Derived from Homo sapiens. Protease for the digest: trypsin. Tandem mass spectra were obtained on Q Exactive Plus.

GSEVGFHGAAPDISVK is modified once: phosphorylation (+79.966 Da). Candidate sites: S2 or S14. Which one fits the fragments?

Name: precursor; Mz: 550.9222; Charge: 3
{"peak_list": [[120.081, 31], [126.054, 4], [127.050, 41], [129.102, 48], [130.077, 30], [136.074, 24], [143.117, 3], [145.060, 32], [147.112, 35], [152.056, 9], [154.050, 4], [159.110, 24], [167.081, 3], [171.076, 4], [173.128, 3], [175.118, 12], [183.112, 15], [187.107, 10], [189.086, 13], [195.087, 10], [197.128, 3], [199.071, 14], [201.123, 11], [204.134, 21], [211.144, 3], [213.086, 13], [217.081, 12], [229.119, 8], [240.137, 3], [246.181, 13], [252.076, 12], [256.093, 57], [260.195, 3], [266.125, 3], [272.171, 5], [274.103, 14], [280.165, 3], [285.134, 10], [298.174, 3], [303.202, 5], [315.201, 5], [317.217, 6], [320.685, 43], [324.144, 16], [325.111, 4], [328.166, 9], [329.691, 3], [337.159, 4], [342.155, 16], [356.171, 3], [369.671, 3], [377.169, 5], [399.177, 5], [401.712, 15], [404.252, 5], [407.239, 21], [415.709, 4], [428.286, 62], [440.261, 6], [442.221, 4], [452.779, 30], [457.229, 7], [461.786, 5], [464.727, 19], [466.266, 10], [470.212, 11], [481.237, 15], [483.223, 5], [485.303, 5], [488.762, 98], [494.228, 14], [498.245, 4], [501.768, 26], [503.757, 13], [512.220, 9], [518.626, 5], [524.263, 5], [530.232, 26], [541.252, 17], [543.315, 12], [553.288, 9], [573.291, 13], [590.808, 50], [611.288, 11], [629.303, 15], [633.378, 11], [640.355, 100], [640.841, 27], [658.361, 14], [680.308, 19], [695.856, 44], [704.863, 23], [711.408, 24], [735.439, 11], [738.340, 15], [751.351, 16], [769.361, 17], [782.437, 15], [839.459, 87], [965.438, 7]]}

Ion(s) b2 at 145.060, b3 at 274.103 and y6 at 738.340: match for S14, no match for S2. The answer is S14, corresponding to GSEVGFHGAAPDIS[+79.9663]VK.

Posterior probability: 0.99
Identified fragments:
  147.112 y1
  246.181 y2
  738.340 y6
  369.671 y6 2+
  611.288 y11 2+
  145.060 b2
  274.103 b3
  129.102 y1-H2O
  315.201 y3-H3PO4
  428.286 y4-H3PO4
  543.315 y5-H3PO4
  320.685 y6-H3PO4 2+
  711.408 y7-H3PO4
  782.437 y8-H3PO4
  839.459 y9-H3PO4
  488.762 y10-H3PO4 2+
  590.808 y12-H3PO4 2+
  704.863 y14-H3PO4 2+
  127.050 b2-H2O
  256.093 b3-H2O
  377.169 b8-H2O 2+
  189.086 internal-SE-CO
  195.087 internal-HG
  199.071 internal-SE-H2O
  201.123 internal-EV-CO
  213.086 internal-PD
  217.081 internal-SE
  229.119 internal-EV
  266.125 internal-HGA
  285.134 internal-FH
  337.159 internal-HGAA
  342.155 internal-GFH
  399.177 internal-GFHG
  120.081 imm(F)